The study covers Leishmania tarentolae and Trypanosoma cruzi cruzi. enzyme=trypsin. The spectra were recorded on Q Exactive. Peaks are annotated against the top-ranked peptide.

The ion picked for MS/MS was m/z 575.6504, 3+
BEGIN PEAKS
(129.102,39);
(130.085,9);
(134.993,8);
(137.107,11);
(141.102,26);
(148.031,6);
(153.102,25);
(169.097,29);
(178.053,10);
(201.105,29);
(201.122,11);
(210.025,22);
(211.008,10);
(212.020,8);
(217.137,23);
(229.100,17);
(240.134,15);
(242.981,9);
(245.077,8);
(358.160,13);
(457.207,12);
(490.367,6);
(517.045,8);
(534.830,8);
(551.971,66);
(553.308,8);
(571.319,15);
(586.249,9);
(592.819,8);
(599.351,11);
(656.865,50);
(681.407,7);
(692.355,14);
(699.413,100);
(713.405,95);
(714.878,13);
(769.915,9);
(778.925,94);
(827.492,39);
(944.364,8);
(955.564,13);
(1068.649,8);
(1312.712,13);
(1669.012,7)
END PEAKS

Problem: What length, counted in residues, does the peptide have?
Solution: 15 residues.

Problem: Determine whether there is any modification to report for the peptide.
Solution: No.

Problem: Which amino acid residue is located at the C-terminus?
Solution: Lysine [K].

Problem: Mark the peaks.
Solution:
699.413,y6
955.564,y8 +QK
1068.649,y9 +L
534.830,y9++
599.351,y10++ +E
1312.712,y11 +D
656.865,y11++
713.405,y12++ +I
778.925,y13++ +M
551.971,y14+++ +P
169.097,b2 +AP
129.102,y1-H2O
130.085,y1-NH3
681.407,y6-H2O
769.915,y13-H2O++
141.102,a2
201.105,internal PM-CO
229.100,internal PM
245.077,internal DE
358.160,internal IDE
457.207,internal PMID
553.308,internal PLRGE
586.249,internal PMIDE

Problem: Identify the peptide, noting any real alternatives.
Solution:
  APMIDELQKPLRGEK (0.99)